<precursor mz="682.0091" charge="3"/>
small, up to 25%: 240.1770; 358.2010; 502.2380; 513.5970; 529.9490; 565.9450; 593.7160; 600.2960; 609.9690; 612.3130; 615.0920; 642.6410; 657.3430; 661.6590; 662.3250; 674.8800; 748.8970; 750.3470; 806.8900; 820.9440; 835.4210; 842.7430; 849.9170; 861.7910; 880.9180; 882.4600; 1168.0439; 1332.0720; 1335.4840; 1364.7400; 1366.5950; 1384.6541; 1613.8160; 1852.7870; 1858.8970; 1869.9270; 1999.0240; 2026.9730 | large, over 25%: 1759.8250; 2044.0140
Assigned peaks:
1384.65	y10
750.35	y11^2+
806.89	y12^2+
1759.83	y13
1858.90	y14
1869.93	b14
2044.01	prec
Candidate sequences:
1) [+57.0215]-KVFLDC[+57.0215]C[+57.0215]NYITELRR [0.30]
2) K[+57.0215]VFLDC[+57.0215]C[+57.0215]NYITELRR [0.10]
The doubt is over which residue is modified.
Measured neutral mass: 2043.005 Da

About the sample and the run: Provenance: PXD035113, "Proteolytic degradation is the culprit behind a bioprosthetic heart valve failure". In terms of species, the sample is from Homo sapiens. Leaflet tissue homogenised in T-PER with protease inhibitors, acetone precipitation, urea, DTT/iodoacetamide, trypsin digestion, C18 ZipTip desalting; nanoUHPLC C18 (Bruker Fifteen column), timsTOF Pro DDA-PASEF, positive mode. Protease: trypsin.